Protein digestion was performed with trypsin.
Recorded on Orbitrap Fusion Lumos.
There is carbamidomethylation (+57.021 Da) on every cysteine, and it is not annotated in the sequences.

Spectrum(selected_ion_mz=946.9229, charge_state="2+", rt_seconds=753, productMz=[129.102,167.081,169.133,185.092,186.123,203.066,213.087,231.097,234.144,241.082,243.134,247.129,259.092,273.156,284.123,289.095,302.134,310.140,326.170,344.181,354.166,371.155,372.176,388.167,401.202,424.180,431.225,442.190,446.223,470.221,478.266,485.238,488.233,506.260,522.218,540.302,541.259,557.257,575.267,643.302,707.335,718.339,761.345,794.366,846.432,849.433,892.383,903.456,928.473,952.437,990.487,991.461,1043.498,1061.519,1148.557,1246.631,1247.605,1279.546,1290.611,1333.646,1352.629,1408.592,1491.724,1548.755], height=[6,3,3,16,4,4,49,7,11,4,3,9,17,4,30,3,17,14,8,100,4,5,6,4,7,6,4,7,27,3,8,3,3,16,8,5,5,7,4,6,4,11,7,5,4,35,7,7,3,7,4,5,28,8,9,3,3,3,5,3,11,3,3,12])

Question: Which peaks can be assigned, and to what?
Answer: y1-H2O 129.102, a2 231.097, y2 234.144, b2-H2O 241.082, b2 259.092, a3 344.181, b3-H2O 354.166, b3 372.176, internal CQV 388.167, y4 446.223, y5-H2O 557.257, y5 575.267, y6 761.345, y7 892.383, y8 991.461, y10 1279.546, y11 1408.592

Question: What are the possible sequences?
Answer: EEILECQVMWEPDSK
Confidence: 99%

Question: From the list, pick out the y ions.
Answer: y2, y4, y5, y6, y7, y8, y10 and y11.

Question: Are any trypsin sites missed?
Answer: Zero missed sites.